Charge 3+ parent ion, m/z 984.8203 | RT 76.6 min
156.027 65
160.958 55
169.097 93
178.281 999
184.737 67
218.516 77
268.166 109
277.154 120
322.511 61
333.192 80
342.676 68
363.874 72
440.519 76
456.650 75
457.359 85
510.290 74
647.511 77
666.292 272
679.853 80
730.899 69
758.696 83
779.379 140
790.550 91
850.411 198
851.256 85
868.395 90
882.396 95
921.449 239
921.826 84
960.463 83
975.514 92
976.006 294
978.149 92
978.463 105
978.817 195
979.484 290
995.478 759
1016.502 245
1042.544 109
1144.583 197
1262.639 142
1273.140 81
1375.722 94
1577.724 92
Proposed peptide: NHLETETGIPAVIENDANIAALGEM(ox)WK
Confidence: 90%
Modified residues: oxidation on M25
Monoisotopic mass: 2951.4335 Da
Precursor mass error: +1.9 ppm
Protein match: Glucokinase (glcK, P54495)
Taxon: Bacillus subtilis
Neutral mass: 2951.439 Da
Residues the ladder does not order: N1-G8, P10-V12, E14-I19, G23-M25, W26-K27
Fragment ions:
ion	m/z
y2	333.192
y5	666.292
y6	779.379
y7	850.411
y8	921.449
y14	1577.724
y18^2	979.484
b8	882.396
b9	995.478
b12	1262.639
b13	1375.722
b19^2	1016.502
b13-NH3^2	679.853
p-H2O^3	978.817
int PA	169.097
int GIP	268.166
int PAVIE	510.290

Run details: Derived from Bacillus subtilis subsp. subtilis str. 168. In-cell crosslinking mass spectrometry with the cleavable crosslinker DSSO was used to map protein-protein interactions in Bacillus subtilis. For this dataset the soluble proteome of crosslinked cells was separated by protein size exclusion chromatography into pools, each digested, with crosslinked peptides enriched and fractionated by cation exchange and peptide size exclusion chromatography before LC-MS; results were used to validate AlphaFold-Multimer models. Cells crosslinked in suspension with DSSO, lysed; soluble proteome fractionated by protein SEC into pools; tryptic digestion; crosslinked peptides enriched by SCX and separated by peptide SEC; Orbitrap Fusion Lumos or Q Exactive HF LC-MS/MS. Proteolytic enzyme: trypsin. Recorded on Orbitrap Fusion Lumos.